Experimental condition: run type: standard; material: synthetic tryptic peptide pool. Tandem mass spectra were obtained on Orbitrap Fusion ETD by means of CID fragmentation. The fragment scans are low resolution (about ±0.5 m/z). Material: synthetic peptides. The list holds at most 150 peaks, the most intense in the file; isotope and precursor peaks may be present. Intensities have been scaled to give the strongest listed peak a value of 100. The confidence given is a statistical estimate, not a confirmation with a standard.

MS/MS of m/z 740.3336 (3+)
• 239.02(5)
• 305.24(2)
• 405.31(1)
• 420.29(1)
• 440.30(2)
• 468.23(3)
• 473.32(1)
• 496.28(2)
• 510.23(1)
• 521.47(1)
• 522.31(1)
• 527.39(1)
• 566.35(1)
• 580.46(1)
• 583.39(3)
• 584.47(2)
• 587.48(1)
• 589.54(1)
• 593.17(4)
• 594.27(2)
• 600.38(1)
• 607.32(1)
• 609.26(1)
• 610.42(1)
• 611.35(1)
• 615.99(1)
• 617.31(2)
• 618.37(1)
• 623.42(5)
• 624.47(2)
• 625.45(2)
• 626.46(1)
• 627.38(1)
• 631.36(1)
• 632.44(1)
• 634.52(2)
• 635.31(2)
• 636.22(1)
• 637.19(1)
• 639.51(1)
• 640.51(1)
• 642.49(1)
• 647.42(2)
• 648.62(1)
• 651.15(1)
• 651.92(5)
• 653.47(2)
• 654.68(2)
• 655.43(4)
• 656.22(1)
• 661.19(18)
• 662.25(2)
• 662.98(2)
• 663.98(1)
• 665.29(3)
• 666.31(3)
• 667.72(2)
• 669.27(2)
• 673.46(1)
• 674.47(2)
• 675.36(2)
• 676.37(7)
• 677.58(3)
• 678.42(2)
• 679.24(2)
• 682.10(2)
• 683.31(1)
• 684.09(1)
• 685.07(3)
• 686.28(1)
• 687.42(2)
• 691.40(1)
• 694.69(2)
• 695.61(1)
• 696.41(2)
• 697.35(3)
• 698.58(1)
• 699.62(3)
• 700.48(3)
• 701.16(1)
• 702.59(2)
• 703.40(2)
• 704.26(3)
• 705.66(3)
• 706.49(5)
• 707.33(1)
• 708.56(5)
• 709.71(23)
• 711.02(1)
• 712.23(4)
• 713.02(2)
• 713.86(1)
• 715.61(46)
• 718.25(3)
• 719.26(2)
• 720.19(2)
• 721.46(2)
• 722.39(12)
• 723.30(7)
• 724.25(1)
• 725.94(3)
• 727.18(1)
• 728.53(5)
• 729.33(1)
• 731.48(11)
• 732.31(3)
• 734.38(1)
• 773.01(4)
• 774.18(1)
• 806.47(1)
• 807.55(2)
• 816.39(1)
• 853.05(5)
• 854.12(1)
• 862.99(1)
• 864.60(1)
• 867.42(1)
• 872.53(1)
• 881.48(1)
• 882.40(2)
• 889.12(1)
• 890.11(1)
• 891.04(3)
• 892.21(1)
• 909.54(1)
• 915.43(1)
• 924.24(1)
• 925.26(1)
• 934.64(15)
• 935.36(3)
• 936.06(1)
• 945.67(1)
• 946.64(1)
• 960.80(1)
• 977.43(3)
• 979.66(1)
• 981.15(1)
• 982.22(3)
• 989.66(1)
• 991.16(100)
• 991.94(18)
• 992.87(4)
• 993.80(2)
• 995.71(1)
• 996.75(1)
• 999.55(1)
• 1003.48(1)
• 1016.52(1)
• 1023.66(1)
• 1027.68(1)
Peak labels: 773.01 b13²⁺, 853.05 b14²⁺, 934.64 b15²⁺, 661.19 b16³⁺, 715.61 b17³⁺, 709.71 b17-NH3³⁺ or b17-H2O³⁺, 991.16 y16²⁺ or b16²⁺
Ranked matches:
1. THVRTQNSENTFEC[Carbamidomethyl]YLYG: 0.98
PTMs: carbamidomethylation on C14; Calculated monoisotopic mass: 2217.9749 Da; Error: +1.8 ppm; Explained intensity: 41%; Cleavages seen: 5 of 17; Measured neutral mass: 2217.979 Da; Specificity: one end was not made by the enzyme; Order taken from the database: T1-E13